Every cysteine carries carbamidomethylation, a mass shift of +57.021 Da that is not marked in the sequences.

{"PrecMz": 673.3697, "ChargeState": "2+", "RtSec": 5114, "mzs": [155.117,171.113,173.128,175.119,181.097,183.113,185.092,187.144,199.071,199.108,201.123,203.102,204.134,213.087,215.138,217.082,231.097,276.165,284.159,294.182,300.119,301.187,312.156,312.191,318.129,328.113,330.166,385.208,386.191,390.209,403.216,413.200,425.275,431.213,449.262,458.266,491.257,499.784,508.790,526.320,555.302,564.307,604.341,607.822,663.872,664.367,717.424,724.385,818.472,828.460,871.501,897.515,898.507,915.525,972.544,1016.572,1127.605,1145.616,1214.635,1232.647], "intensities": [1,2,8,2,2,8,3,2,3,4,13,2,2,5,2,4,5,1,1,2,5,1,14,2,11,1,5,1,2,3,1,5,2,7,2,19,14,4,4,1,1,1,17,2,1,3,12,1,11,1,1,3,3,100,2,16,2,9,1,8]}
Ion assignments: y1+ +R 175.119, y2+ +T 276.165, y3+ +N 390.209, y4+ +T 491.257, y5+ +L 604.341, y6+ +L 717.424, y7+ +T 818.472, y8+ +P 915.525, y8++ 458.266, y9+ +T 1016.572, y9++ 508.790, y10+ +E 1145.616, y11+ +S 1232.647, b2+ +LS 201.123, b3+ +E 330.166, b4+ +T 431.213, y8-H2O+ 897.515, y8-H2O++ 449.262, y9-H2O++ 499.784, y10-H2O+ 1127.605, y10-H2O++ 564.307, y11-H2O+ 1214.635, y11-H2O++ 607.822, b2-H2O+ 183.113, b3-H2O+ 312.156, b4-H2O+ 413.200, b7-H2O+ 724.385, a2+ 173.128, a4+ 403.216, precursor-H2O++ 664.367, int. TP-CO 171.113, int. TP-H2O 181.097, int. TL-CO 187.144, int. SE-H2O 199.071, int. TP 199.108, int. ET-CO 203.102, int. ET-H2O 213.087, int. TL 215.138, int. SE 217.082, int. ET 231.097, int. PTL-H2O 294.182, int. SET-H2O 300.119, int. PTL 312.191, int. SET 318.129, int. PTLL 425.275, int. PTLLT 526.320
Leading candidate: LSETPTLLTNTR [near certain, 99%]
Chemical formula: C57H100N16O21; Theoretical neutral mass: 1344.7249 Da; Bond coverage: 11 of 11; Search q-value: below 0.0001; Source protein: Uncharacterized protein aq_545 (aq_545, O66822); Location: 41-52; Species: Aquifex aeolicus; Residues whose order the peaks leave open: none

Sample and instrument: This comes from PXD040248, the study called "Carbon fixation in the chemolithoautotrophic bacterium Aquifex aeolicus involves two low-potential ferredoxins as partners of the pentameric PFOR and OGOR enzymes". Organism(s): Aquifex aeolicus. Sample conditions: strain: VF5; material: cells; medium: SME mineral medium with thiosulfate under H2/CO2; time: late exponential phase; extract: total protein extract (5% SDS), S-Trap digestion. Cleavage enzyme: trypsin. Spectra were recorded on Q Exactive using HCD fragmentation.